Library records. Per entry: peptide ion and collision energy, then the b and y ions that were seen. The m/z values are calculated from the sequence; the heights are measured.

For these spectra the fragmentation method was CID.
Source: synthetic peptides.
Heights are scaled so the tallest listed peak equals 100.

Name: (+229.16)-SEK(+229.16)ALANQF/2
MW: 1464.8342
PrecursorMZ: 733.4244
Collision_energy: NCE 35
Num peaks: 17
294.145 2 y2
317.202 3 b1
408.188 2 y3
437.774 14 b4(2+)
446.245 7 b2
479.225 2 y4
494.316 30 b5(2+)
529.834 28 b6(2+)
586.856 54 b7(2+)
650.885 100 b8(2+)
803.503 6 b3
874.540 9 b4
987.624 13 b5
1020.604 10 y7
1058.661 15 b6
1149.646 3 y8
1172.704 9 b7

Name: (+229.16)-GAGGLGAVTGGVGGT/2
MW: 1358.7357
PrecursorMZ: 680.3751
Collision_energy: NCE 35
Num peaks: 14
390.198 4 y5
447.220 9 y6
548.267 33 y7
585.356 22 b5
642.377 9 b6
647.336 100 y8
713.414 11 b7
775.394 4 y10
812.483 57 b8
913.530 20 b9
970.552 7 b10
1027.573 9 b11
1126.642 20 b12
1183.663 2 b13

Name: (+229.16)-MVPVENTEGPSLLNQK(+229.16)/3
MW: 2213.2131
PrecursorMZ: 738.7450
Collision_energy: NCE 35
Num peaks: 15
376.276 67 y1
460.279 33 b2
504.334 33 y2
514.819 67 y7(2+)
543.329 50 y8(2+)
618.377 100 y3
656.400 17 b4
658.375 17 y10(2+)
715.396 33 y11(2+)
731.461 67 y4
785.443 17 b5
1028.630 17 y7
1085.652 50 y8
1129.576 50 b8
1186.598 33 b9

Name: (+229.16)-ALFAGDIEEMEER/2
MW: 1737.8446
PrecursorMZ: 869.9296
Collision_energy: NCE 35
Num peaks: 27
301.207 19 b1
304.162 17 y2
411.669 1 y6(2+)
414.291 30 b2
433.204 5 y3
525.724 2 y8(2+)
561.360 34 b3
564.245 23 y4
589.753 3 y10(2+)
632.397 26 b4
663.288 4 y11(2+)
689.418 11 b5
719.830 6 y12(2+)
804.445 100 b6
822.330 14 y6
917.529 15 b7
935.414 81 y7
1046.572 34 b8
1050.441 9 y8
1107.462 35 y9
1175.615 29 b9
1178.499 38 y10
1306.655 11 b10
1325.568 37 y11
1435.698 30 b11
1438.652 24 y12
1564.740 25 b12

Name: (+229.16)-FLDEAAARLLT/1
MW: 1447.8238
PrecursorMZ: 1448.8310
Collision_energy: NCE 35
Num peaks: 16
490.323 2 b2
502.335 2 y4
573.372 3 y5
605.350 28 b3
644.409 2 y6
715.446 27 y7
734.392 10 b4
805.429 17 b5
844.489 100 y8
876.466 40 b6
947.504 18 b7
959.516 7 y9
1072.600 5 y10
1103.605 31 b8
1216.689 16 b9
1329.773 68 b10